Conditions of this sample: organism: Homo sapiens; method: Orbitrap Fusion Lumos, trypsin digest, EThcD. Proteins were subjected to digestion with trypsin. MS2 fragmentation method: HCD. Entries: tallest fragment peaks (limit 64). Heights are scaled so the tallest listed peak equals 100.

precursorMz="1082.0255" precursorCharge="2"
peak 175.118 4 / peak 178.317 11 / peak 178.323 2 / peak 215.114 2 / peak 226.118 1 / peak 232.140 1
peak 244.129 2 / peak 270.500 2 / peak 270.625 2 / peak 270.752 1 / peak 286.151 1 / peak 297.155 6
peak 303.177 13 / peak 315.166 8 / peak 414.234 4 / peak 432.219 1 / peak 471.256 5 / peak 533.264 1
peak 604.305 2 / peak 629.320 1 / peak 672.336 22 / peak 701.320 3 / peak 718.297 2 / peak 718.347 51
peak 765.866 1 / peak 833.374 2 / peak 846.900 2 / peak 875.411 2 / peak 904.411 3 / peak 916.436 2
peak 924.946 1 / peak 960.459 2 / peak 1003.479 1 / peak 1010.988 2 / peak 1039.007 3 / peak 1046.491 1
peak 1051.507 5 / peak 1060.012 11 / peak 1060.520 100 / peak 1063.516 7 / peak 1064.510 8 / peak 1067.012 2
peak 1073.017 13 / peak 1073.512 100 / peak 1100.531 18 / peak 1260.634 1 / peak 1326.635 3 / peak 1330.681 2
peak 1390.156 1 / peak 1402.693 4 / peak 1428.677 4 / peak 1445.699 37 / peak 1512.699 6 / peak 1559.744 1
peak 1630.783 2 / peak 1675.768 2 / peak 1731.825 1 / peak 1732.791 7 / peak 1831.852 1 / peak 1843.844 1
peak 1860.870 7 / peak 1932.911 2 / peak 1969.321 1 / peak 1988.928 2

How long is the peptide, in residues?
A total of 21 residues.

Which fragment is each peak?
| m/z | ion |
|---|---|
| 175.118 | y(1) +R |
| 232.140 | y(2) +G |
| 303.177 | y(3) +A |
| 432.219 | y(4) +E |
| 533.264 | y(5) +T |
| 604.305 | y(6) +A |
| 718.347 | y(7) +N |
| 833.374 | y(8) +D |
| 904.411 | y(9) +A |
| 1003.479 | y(10) +V |
| 1100.531 | y(11) +P |
| 672.336 | y(13)++ +SR |
| 846.900 | y(16)++ +YGE |
| 875.411 | y(17)++ +G |
| 924.946 | y(18)++ +V |
| 315.166 | b(3) +VQS |
| 414.234 | b(4) +V |
| 471.256 | b(5) +G |
| 1063.516 | b(10) |
| 1330.681 | b(13) +PVA |
| 1445.699 | b(14) +D |
| 1559.744 | b(15) +N |
| 1630.783 | b(16) +A |
| 1731.825 | b(17) +T |
| 1860.870 | b(18) +E |
| 1988.928 | b(20) +AG |
| 215.114 | y(2)-NH3 |
| 286.151 | y(3)-NH3 |
| 701.320 | y(7)-NH3 |
| 1326.635 | y(13)-NH3 |
| 1512.699 | y(15)-NH3 |
| 1675.768 | y(16)-NH3 |
| 1732.791 | y(17)-NH3 |
| 1831.852 | y(18)-NH3 |
| 916.436 | y(18)-NH3++ |
| 297.155 | b(3)-H2O |
| 1046.491 | b(10)-NH3 |
| 1428.677 | b(14)-NH3 |
| 1843.844 | b(18)-NH3 |
| 1073.017 | precursor-H2O++ |
| 1073.512 | precursor-NH3++ |
| 226.118 | internal SVG-H2O |
| 244.129 | internal SVG |
| 1064.510 | b(10) 13C |

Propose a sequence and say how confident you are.
VQSVGYGESRPVADNATEAGR
Reliability: high, 99%
Could also be: none found

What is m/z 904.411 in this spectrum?
The m/z 904.411 peak is y(9), meaning the last 9 residues (ADNATEAGR), charge 1+.